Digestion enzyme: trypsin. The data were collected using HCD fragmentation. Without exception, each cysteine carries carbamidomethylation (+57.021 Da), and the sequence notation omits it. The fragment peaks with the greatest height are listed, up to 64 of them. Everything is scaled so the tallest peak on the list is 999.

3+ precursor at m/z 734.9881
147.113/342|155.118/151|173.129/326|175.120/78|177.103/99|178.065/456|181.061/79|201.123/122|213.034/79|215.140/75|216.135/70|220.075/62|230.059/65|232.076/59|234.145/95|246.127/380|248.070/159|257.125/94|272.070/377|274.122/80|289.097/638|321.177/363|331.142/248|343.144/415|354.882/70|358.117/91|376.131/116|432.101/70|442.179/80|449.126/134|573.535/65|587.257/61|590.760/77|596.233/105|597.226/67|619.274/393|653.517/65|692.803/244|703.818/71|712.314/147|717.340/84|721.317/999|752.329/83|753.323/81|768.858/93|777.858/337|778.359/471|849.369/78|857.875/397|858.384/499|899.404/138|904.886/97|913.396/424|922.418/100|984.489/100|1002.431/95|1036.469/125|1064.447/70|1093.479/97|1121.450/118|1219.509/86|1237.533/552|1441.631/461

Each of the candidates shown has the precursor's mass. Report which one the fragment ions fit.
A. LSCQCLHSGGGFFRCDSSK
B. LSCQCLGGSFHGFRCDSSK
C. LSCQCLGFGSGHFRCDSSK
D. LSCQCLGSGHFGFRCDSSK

Best fit: C

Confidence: 99%
Marked peaks: 147.113 [y1] | 173.129 [a2] | 201.123 [b2] | 216.135 [y2-18] | 220.075 [int(SC-28)] | 230.059 [int(SC-18)] | 234.145 [y2] | 246.127 [int(CL-28)] | 248.070 [int(SC)] | 274.122 [int(CL)] | 289.097 [int(CQ)] | 321.177 [y3] | 331.142 [int(CLG)] | 343.144 [b3-18] | 358.117 [int(SCQ-18)] | 376.131 [int(SCQ)] | 449.126 [int(CQC)] | 590.760 [y10(2+)] | 596.233 [y5] | 619.274 [y11(2+)] | 692.803 [y12(2+)] | 712.314 [y13-18(2+)] | 721.317 [y13(2+)] | 752.329 [y6] | 768.858 [y14-18(2+)] | 777.858 [y14(2+)] | 778.359 [y14(2+) isotope] | 849.369 [y15-17(2+)] | 857.875 [y15(2+)] | 858.384 [y15(2+) isotope] | 899.404 [y7] | 913.396 [y16-17(2+)] | 1036.469 [y8] | 1093.479 [y9] | 1237.533 [y11] | 1441.631 [y13]